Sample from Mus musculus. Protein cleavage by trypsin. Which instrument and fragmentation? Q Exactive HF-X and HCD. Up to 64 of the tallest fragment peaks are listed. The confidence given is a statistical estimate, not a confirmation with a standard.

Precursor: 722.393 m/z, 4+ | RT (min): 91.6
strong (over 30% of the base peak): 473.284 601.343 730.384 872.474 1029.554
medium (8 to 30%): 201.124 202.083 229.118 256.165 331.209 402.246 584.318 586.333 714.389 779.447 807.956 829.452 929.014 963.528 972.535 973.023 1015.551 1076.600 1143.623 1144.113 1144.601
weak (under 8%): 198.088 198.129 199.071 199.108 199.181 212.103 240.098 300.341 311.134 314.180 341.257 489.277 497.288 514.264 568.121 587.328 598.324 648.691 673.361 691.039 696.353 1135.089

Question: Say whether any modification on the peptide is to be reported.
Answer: No.

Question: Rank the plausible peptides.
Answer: SIVSFRQLREEVLGELSNVEQAAGVR, 0.99

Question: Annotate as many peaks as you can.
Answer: {"331.209": "y3 +GVR", "402.246": "y4 +A", "473.284": "y5 +A", "601.343": "y6 +Q", "730.384": "y7 +E", "829.452": "y8 +V", "1143.623": "y11 +LSN", "201.124": "b2 +SI", "673.361": "b11^2+", "779.447": "b13^2+ +VL", "807.956": "b14^2+ +G", "872.474": "b15^2+ +E", "929.014": "b16^2+ +L", "972.535": "b17^2+ +S", "648.691": "b17^3+", "1029.554": "b18^2+ +N", "314.180": "y3-NH3", "584.318": "y6-NH3", "714.389": "b12-NH3^2+", "963.528": "b17-H2O^2+", "1135.089": "b20-NH3^2+", "202.083": "int. SN", "229.118": "int. EV", "514.264": "int. REEV"}

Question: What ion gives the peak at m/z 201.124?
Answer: Ion: b2. m/z: 201.124. Corresponds to the first 2 residues (SI), charge 1+.